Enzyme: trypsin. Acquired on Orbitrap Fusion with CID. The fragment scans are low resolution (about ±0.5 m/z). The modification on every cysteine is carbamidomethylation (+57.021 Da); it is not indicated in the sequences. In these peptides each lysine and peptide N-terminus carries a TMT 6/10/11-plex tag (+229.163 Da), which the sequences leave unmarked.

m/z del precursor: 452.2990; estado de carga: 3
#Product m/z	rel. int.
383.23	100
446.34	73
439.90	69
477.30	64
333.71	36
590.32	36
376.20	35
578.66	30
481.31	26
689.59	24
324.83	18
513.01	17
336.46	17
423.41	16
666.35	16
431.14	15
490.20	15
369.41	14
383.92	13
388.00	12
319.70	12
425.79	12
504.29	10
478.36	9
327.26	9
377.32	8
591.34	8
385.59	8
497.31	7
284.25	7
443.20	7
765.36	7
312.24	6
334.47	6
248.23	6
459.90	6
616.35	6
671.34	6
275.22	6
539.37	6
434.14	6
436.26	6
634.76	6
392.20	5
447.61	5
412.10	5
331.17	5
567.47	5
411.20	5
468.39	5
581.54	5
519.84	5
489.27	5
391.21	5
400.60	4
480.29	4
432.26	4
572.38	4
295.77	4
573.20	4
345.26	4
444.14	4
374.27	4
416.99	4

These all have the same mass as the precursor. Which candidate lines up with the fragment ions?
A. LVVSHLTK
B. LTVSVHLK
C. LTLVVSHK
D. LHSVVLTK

Which one? D, LHSVVLTK. Matched ions (b and y): 8 for A, 5 for B, 4 for C and 15 for D.

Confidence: 0.99
Fragment ions: 383.23 = b5++ | 446.34 = prec-H2O+++ | 439.90 = b6++ | 477.30 = y2+ | 333.71 = b4++ | 590.32 = y3+ | 376.20 = y1+ | 481.31 = b7-H2O++ | 324.83 = b4-H2O++ | 666.35 = b4+ | 490.20 = b7++ | 478.36 = y2+ 13C | 377.32 = y1+ 13C | 591.34 = y3+ 13C | 765.36 = b5+ | 480.29 = b2+ | 572.38 = y3-H2O+ | 345.26 = y4++